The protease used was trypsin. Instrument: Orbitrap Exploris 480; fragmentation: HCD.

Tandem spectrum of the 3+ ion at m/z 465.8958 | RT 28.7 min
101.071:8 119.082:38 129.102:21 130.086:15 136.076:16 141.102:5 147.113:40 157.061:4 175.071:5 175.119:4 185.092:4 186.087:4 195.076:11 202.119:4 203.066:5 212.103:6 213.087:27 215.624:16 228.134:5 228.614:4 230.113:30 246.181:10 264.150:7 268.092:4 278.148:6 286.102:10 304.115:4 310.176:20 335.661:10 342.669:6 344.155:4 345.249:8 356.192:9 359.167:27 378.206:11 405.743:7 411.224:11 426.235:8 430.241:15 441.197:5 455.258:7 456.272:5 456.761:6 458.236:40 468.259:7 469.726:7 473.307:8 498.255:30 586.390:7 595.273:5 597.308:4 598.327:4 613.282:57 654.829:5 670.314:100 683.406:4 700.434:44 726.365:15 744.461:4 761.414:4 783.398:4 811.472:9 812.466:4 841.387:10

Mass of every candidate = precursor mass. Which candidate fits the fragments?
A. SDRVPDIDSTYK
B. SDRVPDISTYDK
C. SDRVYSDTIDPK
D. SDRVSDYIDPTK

It's A: SDRVPDIDSTYK. The number of matched b and y ions is 17 for A, 14 for B, 7 for C and 7 for D.

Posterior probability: 0.99
Annotated peaks: 147.11 (y1), 310.18 (y2), 411.22 (y3), 498.26 (y4), 613.28 (y5), 726.37 (y6), 841.39 (y7), 469.73 (y8++), 597.31 (y10++), 654.83 (y11++), 203.07 (b2), 359.17 (b3), 458.24 (b4), 278.15 (b5++), 670.31 (b6), 335.66 (b6++), 783.40 (b7), 129.10 (y1-H2O), 130.09 (y1-NH3), 595.27 (y5-H2O), 175.07 (a2), 430.24 (a4), 185.09 (int PD-CO), 213.09 (int PD), 286.10 (int DST-H2O), 304.12 (int DST), 441.20 (int PDID), 468.26 (int DRVP), 136.08 (imm Y)